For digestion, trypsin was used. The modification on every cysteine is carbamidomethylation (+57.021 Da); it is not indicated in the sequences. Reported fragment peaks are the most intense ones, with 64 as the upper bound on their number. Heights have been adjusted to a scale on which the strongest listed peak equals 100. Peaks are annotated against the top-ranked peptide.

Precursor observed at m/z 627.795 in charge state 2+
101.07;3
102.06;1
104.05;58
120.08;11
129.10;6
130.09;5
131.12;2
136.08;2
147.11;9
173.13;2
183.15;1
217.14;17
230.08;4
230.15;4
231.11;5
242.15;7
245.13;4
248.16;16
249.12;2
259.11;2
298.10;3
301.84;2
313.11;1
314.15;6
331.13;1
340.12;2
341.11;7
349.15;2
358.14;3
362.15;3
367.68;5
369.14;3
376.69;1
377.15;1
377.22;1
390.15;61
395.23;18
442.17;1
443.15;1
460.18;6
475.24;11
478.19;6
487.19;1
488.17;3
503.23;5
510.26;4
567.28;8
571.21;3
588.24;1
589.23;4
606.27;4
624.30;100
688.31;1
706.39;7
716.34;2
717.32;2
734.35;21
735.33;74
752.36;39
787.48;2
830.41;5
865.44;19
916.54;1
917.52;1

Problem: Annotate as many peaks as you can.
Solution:
imm(M)	104.05
imm(F)	120.08
y1-18	129.10
y1-17	130.09
y1	147.11
int. MI-28	217.14
int. GGD	230.08
y2-18	230.15
a2	231.11
int. IQ	242.15
int. MI	245.13
y2	248.16
int. FT	249.12
b2	259.11
int. QGGD	358.14
a3	362.15
y7-18(2+)	367.68
y7(2+)	376.69
int. GGDF	377.15
y3-18	377.22
b3	390.15
y3	395.23
a4	475.24
b4	503.23
y4	510.26
y5	567.28
y6	624.30
b6	688.31
y7-18	734.35
y7-17	735.33
y7	752.36
y8	865.44

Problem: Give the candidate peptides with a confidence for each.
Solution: {"(pyro)-QFMIQGGDFTK": "secure, 99%"}

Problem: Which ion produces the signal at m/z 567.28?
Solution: The ion at m/z 567.28 is y5, corresponding to the last 5 residues (GDFTK), charge 1+.